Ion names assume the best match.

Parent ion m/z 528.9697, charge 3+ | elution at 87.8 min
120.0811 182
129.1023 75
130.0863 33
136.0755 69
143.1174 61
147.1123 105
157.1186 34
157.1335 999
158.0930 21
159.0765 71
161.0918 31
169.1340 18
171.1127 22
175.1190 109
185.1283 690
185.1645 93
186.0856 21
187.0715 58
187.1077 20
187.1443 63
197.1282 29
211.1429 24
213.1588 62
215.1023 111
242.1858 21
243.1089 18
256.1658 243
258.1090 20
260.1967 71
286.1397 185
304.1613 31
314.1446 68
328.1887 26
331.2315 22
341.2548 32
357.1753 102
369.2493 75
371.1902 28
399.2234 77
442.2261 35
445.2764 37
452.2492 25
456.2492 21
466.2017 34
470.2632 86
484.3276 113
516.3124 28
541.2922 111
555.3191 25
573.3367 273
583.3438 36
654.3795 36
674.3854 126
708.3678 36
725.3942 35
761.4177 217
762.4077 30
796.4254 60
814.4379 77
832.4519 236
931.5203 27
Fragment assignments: 157.1335 a2 | 185.1283 b2 | 573.3367 y6 | 256.1658 b3 | 832.4519 y9 | 761.4177 y8 | 286.1397 VDA internal | 674.3854 y7 | 215.1023 VD internal | 147.1123 y1 | 357.1753 DAVA internal | 185.1645 IV-CO internal | 399.2234 AIVD internal | 814.4379 y9-H2O | 369.2493 b4 | 129.1023 y1-H2O | 159.0765 AS internal | 260.1967 y2 | 314.1446 GANA internal | 213.1588 IV internal | 143.1174 AV-CO internal | 187.0715 DA internal | 445.2764 y4 | 654.3795 b7 | 583.3438 b6 | 130.0863 y1-NH3 | 341.2548 a4 | 516.3124 y5 | 931.5203 y10 | 328.1887 IVD internal | 331.2315 y3 | 171.1127 AV internal | 242.1858 y2-H2O | 186.0856 AN internal | 158.0930 AN-CO internal | 187.1077 VD-CO internal | 243.1089 GAN internal
Putative peptide: ALAIVDAVASTGANALK
Estimated probability: 0.99
Not ruled out: none found
PTMs: none; Calculated mass: 1583.8883 Da; Error: -0.6 ppm; Intensity explained: 78%; Backbone bonds with an ion: 14 of 16; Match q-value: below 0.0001; Order not fixed by the main ion series: A1-L2, V5-D6

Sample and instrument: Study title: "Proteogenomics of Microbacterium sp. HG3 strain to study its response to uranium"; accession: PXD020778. Source species: Microbacterium sp. Proteins were digested with trypsin. The instrument was Q Exactive HF.